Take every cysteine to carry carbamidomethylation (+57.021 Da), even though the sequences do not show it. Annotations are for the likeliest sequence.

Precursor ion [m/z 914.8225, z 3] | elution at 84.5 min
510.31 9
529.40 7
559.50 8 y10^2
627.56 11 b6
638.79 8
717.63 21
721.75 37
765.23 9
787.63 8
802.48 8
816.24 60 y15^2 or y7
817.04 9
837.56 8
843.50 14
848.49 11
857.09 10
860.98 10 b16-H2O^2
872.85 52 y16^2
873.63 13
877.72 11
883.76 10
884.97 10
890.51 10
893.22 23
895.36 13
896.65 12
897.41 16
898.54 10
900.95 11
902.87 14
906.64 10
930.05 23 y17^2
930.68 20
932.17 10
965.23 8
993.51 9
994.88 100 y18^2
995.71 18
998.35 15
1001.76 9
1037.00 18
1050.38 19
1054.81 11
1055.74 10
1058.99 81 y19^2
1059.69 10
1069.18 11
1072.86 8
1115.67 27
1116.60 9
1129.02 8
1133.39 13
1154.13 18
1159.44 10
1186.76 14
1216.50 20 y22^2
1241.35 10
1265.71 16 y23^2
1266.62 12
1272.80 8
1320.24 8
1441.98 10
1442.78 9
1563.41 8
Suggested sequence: VLVDSLQEDLPTPFALMGISLDGRR - good
Mods: none; Monoisotopic mass: 2741.4422 Da; Mass error: +1.3 ppm; Explained intensity: 37%; Bonds covered: 7 of 24; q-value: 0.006; Source protein: Uncharacterized protein (Tb11.02.0600, Q386K1); Residues: 251-275; Measured neutral mass: 2741.446 Da

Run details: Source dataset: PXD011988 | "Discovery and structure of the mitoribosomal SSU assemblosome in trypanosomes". Sampled organism(s): Trypanosoma brucei brucei TREU927. Experimental condition: strain: TREU927; material: affinity-purified mitoribosomal small subunit assembly intermediate. The peptides result from digestion with trypsin. Instrument of acquisition: LTQ Orbitrap Elite. Fragments were measured at unit resolution, so match them within 0.5 m/z.